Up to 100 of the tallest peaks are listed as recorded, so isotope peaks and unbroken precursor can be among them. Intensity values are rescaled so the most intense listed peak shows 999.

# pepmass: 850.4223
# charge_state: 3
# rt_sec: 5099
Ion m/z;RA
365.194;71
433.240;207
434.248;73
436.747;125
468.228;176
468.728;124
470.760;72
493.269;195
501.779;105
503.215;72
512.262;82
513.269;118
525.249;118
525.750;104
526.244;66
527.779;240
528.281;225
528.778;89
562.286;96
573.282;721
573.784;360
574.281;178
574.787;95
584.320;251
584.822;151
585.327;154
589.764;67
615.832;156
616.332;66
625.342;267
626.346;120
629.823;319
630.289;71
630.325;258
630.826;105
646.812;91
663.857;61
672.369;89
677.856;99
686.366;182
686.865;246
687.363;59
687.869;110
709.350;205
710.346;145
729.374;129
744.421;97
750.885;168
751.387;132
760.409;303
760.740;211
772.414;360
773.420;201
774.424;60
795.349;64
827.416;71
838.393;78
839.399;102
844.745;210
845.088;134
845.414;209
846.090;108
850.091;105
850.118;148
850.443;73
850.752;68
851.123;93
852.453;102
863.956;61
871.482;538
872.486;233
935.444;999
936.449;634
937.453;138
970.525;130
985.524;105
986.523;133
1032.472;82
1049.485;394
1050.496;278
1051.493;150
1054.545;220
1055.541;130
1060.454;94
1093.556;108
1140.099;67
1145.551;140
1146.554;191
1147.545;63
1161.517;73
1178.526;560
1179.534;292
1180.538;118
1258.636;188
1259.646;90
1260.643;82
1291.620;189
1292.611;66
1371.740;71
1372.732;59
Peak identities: b3 = 365.194, y4 = 433.240, y8++ = 468.228, y8++ M+1 = 468.728, b8++ = 493.269, internal PEFE = 503.215, b4 = 512.262, y9++ = 525.249, y9++ M+1 = 525.750, y5 = 562.286, b9++ = 573.282, b9++ M+1 = 573.784, b9++ M+2 = 574.281, b9++ M+3 = 574.787, y10++ = 589.764, b5 = 625.342, b5 M+1 = 626.346, b10++ = 629.823, b10++ M+1 = 630.325, b10++ M+2 = 630.826, b11-NH3++ = 677.856, b11++ = 686.366, b11++ M+1 = 686.865, b11++ M+2 = 687.363, y6 = 709.350, a6 = 744.421, b12++ = 750.885, b12++ M+1 = 751.387, b6 = 772.414, b6 M+1 = 773.420, b6 M+2 = 774.424, y7 = 838.393, p-NH3+++ = 844.745, b7 = 871.482, b7 M+1 = 872.486, y8 = 935.444, y8 M+1 = 936.449, y8 M+2 = 937.453, b8 = 985.524, y9-NH3 = 1032.472, y9 = 1049.485, y9 M+1 = 1050.496, y9 M+2 = 1051.493, b9 = 1145.551, b9 M+1 = 1146.554, y10-NH3 = 1161.517, y10 = 1178.526, y10 M+1 = 1179.534, y10 M+2 = 1180.538, b10 = 1258.636, b10 M+1 = 1259.646, b10 M+2 = 1260.643, y11 = 1291.620, b11 = 1371.740, b11 M+1 = 1372.732
Sequences that fit:
1) NHLFLFVNC(+57.02)LIENPEFESQAK: 0.50
2) NHLFIFVNC(+57.02)LIENPEFESQAK: 0.50
Leucine and isoleucine cannot be told apart here.

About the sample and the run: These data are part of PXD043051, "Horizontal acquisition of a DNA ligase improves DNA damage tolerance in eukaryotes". The sample analysed here came from Adineta vaga. Experimental condition: material: whole animal soluble protein extract. Peptides were produced with trypsin as the protease. The instrument in this experiment was timsTOF Pro.